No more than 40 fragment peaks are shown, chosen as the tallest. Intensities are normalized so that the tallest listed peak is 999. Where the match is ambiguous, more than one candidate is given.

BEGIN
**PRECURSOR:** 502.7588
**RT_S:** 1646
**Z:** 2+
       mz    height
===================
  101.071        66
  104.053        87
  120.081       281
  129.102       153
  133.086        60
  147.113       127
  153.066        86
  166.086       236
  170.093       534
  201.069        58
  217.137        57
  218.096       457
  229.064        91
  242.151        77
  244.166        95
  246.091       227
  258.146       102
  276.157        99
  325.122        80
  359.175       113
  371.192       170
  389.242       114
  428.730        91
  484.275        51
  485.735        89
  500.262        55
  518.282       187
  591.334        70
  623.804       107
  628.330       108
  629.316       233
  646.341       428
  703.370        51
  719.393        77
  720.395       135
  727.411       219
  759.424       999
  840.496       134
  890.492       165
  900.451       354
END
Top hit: NMLQEIEK
Assignment confidence: confident
Mods: none
Theoretical neutral mass: 1003.5008 Da
Protein: Ribosome-recycling factor (frr, F0RC25)
Annotated peaks: Q immonium = 101.071, M immonium = 104.053, y1-H2O = 129.102, y1 = 147.113, a2 = 218.096, b2-NH3 = 229.064, int(LQ) = 242.151, b2 = 246.091, y2-H2O = 258.146, y2 = 276.157, b3 = 359.175, int(LQE) = 371.192, y3 = 389.242, int(LQEI) = 484.275, y4 = 518.282, y5-H2O = 628.330, y5-NH3 = 629.316, y5 = 646.341, y6 = 759.424

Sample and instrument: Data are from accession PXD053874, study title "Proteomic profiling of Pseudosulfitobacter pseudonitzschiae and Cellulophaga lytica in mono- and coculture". Species in the dataset: Cellulophaga lytica and Pseudosulfitobacter pseudonitzschiae. The sample: material: cells from agar colonies; medium: RMAR agar (1.2% agar). Digestion was done with trypsin. The spectra come from Orbitrap Exploris 480, and fragmentation was by HCD.